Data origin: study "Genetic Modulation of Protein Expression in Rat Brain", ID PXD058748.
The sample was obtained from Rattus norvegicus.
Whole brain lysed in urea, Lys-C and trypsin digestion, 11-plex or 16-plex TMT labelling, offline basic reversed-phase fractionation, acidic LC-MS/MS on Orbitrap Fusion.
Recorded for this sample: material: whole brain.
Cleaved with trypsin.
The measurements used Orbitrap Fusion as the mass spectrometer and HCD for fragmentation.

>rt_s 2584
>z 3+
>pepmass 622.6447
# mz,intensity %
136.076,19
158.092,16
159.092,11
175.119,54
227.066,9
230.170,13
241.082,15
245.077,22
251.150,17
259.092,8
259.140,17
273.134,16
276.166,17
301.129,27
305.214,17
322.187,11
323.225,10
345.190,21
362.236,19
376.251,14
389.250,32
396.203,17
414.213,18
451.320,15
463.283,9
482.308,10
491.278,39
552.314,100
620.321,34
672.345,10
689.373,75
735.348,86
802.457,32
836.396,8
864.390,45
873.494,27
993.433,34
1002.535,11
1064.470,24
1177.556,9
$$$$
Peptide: (+304.21)-GEEDEEALHYLTR, probability 0.99
Precursor mass error: -0.3 ppm | Intensity explained: 91% | Backbone bonds with an ion: 12 of 12 | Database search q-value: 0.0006 | Order not shown by the fragments: none
Assigned peaks: 552.314: y4, 735.348: b4, 689.373: y5, 175.119: y1, 864.390: b5, 491.278: b2, 620.321: b3, 993.433: b6, 389.250: y3, 802.457: y6, 301.129: internal HY, 873.494: y7, 1064.470: b7, 245.077: internal ED, 345.190: y5^2+, 362.236: b1, 136.076: immonium Y, 414.213: internal LHY, 305.214: whole tag, 251.150: internal LH, 259.140: y2-NH3, 276.166: y2, 273.134: internal HY-CO, 158.092: y1-NH3, 241.082: internal EE-H2O, 1002.535: y8, 322.187: internal ALH, 672.345: y5-NH3, 227.066: internal ED-H2O, 463.283: a2, 1177.556: b8, 836.396: a5, 259.092: internal EE